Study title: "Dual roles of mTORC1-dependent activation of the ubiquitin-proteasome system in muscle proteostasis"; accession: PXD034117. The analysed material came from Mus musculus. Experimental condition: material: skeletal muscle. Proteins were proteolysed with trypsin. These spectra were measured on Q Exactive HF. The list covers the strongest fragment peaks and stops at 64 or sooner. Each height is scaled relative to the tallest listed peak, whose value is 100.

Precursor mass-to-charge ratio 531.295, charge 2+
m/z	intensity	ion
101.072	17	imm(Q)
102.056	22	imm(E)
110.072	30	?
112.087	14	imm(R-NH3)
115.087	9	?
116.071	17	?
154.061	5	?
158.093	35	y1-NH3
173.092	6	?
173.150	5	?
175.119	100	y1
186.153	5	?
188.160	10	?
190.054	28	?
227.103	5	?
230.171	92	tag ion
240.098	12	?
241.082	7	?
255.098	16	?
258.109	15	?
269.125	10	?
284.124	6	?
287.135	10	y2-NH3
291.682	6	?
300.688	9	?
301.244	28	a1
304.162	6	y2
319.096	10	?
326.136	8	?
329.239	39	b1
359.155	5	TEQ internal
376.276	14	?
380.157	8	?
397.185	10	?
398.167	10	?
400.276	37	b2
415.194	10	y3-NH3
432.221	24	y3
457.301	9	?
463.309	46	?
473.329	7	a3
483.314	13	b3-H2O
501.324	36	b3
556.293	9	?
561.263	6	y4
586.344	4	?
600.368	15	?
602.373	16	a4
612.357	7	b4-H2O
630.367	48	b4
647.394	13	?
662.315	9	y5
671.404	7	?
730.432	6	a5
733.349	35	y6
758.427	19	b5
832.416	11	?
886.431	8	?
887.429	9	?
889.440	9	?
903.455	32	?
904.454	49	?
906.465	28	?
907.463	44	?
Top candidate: [TMT6plex]-VATEQER, 0.99
Modifications: a TMT 6/10/11-plex tag on the N-terminus
Backbone bonds with an ion: 6 of 6
Source protein: Sarcoplasmic/endoplasmic reticulum calcium ATPase 2 (Atp2a2, O55143)
Organism: Mus musculus
Precursor neutral mass: 1060.575 Da
Cleavage: one end was not made by the enzyme